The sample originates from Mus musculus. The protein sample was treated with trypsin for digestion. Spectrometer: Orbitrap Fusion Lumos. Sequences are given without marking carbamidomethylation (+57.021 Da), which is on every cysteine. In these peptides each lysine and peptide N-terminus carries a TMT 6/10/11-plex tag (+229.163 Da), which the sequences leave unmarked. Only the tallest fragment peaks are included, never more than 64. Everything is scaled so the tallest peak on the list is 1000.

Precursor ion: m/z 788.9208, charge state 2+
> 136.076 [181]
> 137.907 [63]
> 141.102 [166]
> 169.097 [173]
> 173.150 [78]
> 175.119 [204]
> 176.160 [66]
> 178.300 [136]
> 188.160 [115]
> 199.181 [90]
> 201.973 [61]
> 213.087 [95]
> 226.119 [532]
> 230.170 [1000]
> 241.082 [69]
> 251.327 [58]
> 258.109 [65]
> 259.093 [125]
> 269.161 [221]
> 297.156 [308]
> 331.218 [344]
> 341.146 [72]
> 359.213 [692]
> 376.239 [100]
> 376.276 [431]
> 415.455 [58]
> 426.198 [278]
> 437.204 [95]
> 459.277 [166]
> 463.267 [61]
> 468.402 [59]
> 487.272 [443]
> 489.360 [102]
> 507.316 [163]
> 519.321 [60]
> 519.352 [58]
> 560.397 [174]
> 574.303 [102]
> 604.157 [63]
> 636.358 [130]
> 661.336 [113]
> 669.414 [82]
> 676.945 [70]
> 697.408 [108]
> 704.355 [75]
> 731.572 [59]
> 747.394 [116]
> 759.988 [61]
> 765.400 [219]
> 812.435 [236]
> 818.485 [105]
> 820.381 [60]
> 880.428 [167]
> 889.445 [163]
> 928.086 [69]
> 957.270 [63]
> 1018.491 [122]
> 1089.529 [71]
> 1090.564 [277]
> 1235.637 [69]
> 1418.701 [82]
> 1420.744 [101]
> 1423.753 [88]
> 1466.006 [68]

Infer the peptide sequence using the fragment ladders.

Since the precursor at m/z 788.9208 has charge 2+, its neutral mass is 1575.827 Da.

Series: y; read from: C-terminus; start: water plus a proton (19.018):
y1 376.276: +357.258 = K(+229.16)
y2 507.316: +131.040 = M
y3 636.358: +129.042 = E
y4 765.400: +129.042 = E
y5 880.428: +115.028 = D
y7 1090.564: +210.136 = maybe L/I + P; order not shown
Last y ion to MH+: 486.27 = maybe A + W, or E + Q, after taking off the terminal +229.16; order not shown

b ladder (N-terminus first), start = proton (1.007):
b1 359.213: +358.206 = E with the terminal +229.16
b2 487.272: +128.059 = Q
b4 697.408: +210.136 = maybe L/I + P; order not shown
b5 812.435: +115.027 = D

Putting the steps together: EQ{210.136}DEEMK. This is not a full sequence.

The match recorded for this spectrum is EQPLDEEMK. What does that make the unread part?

The gap of 210.136 is PL, calculated 210.137.
Whole peptide: calculated 1575.822 Da, measured 1575.827.

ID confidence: 0.99
Annotated peaks:
230.170 intact tag
359.213 b1
487.272 b2
376.276 y1
331.218 a1
1090.564 y7
812.435 b5
765.400 y4
880.428 y5
459.277 a2
507.316 y2
636.358 y3
747.394 y4-H2O
697.408 b4
669.414 a4
Probably mixed in: ESQSVEEALK (2+), giving y2 489.360, y3 560.397, b3 574.303, b4 661.336, y5 818.485, b6 889.445, b7 1018.491, b8 1089.529